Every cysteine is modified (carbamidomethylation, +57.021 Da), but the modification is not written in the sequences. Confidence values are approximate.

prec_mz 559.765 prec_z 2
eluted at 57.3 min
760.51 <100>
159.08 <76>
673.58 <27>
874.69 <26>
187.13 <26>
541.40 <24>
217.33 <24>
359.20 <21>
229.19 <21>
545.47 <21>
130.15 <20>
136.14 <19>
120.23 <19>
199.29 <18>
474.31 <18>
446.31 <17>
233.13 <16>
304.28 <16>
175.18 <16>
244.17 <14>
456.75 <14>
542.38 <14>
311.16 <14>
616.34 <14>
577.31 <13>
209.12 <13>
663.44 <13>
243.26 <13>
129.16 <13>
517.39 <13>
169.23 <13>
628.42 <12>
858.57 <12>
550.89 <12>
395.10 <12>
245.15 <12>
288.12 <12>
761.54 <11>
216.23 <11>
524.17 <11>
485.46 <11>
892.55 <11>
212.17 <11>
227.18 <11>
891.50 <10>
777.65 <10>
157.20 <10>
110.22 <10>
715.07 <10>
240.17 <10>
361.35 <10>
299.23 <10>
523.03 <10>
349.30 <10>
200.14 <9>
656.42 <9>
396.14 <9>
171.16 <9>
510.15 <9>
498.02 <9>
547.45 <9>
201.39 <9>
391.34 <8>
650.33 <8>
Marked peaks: y1 +R 175.18 | y2 +L 288.12 | y4 +DA 474.31 | y5 +A 545.47 | y6 +Q 673.58 | y7 +S 760.51 | b4 446.31 | y1-H2O 157.20 | b6-NH3 628.42 | b3 or y3 359.20 | p-H2O(2+) 550.89 | Imm-W 159.08 | y7 iso1 761.54
Possible sequences:
- DGWSQADALR	0.99
PTMs: none; Intensity explained: 35%; Bonds covered: 6 of 9; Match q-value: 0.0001; From protein: RNA-binding protein RO60 (rsr, Q9RUW8); Protein positions: 177-186; Order taken from the database: D1-W3, D7-A8

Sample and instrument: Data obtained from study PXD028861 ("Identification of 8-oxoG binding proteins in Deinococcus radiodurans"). The sample was taken from Deinococcus radiodurans R1 = ATCC 13939 = DSM 20539. Experimental condition: strain: R1 (ATCC 13939); material: whole-cell lysate; genotype: wild type; treatment: 8-oxoG-modified RNA bait; medium: TGY; time: harvested at OD600 0.8; extract: RNA affinity pull-down eluate. The enzyme used for digestion was trypsin. Fragmentation method: HCD. Fragment masses are of low resolution, good to about 0.5 m/z.